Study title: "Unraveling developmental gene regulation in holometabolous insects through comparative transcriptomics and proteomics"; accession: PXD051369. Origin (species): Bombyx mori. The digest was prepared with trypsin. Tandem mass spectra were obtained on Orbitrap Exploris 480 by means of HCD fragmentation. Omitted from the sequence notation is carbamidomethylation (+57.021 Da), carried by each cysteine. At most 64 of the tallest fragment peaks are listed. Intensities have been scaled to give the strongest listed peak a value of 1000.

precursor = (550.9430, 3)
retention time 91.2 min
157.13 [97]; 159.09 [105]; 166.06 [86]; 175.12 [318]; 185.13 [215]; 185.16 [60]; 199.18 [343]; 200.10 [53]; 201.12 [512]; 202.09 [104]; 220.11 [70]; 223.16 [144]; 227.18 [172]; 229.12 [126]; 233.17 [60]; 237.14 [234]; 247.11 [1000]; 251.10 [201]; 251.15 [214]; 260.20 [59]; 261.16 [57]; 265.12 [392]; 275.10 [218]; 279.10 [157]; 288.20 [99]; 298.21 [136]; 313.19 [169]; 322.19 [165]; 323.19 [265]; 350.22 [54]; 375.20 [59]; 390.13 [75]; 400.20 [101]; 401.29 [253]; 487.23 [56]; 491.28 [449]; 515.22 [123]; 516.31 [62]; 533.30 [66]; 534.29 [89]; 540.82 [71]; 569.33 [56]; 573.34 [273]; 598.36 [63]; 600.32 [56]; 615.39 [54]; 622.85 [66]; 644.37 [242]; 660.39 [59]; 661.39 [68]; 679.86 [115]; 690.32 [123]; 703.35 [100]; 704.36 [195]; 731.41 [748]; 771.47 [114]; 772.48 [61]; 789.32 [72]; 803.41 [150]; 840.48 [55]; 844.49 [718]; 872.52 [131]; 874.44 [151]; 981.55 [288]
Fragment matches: {"175.12": "y1", "288.20": "y2", "401.29": "y3", "516.31": "y4", "573.34": "y5", "644.37": "y6", "731.41": "y7", "844.49": "y8", "981.55": "y9", "491.28": "y9++", "540.82": "y10++", "679.86": "y12++", "275.10": "b2-H2O", "390.13": "b3-H2O", "789.32": "b6-H2O", "265.12": "a2", "350.22": "internal VHL", "400.20": "internal YVH", "515.22": "internal DYVH"}
First choice: EYDYVHLSAGDLLR
Certainty: secure
Also possible: none in contention
Modified residues: none
Molecular formula: C74H111N19O24
Monoisotopic mass: 1649.8049 Da
Mass error: +1.4 ppm
Share of listed intensity explained: 42%
Bonds covered: 11 of 13
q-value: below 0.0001
Protein match: UMP-CMP kinase (732890, Q1HQ94)
Precursor neutral mass: 1649.807 Da